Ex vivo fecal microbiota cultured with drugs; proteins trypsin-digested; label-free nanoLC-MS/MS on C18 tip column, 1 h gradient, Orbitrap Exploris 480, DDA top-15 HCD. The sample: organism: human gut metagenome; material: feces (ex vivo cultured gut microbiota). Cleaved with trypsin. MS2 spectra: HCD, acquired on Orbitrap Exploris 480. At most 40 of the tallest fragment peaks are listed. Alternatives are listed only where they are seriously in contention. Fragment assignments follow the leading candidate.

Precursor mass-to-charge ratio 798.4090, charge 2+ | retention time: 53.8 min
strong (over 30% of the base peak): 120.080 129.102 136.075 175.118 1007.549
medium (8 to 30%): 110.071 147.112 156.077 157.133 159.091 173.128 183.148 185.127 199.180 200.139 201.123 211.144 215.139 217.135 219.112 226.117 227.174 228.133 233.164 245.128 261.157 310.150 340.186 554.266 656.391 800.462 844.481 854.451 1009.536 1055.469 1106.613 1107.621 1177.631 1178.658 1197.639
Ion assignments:
* 136.075 = imm Y
* 175.118 = y1+
* 844.481 = y7+
* 1007.549 = y8+
* 1106.613 = y9+
* 1107.621 = y9+ 13C
Potential peptides:
- TGMEAVYTLLNIDR [highly likely]
Chemical formula: C69H114N18O23S | Monoisotopic mass: 1594.8025 Da | Precursor mass error: +0.6 ppm | Backbone bonds with an ion: 4 of 13 | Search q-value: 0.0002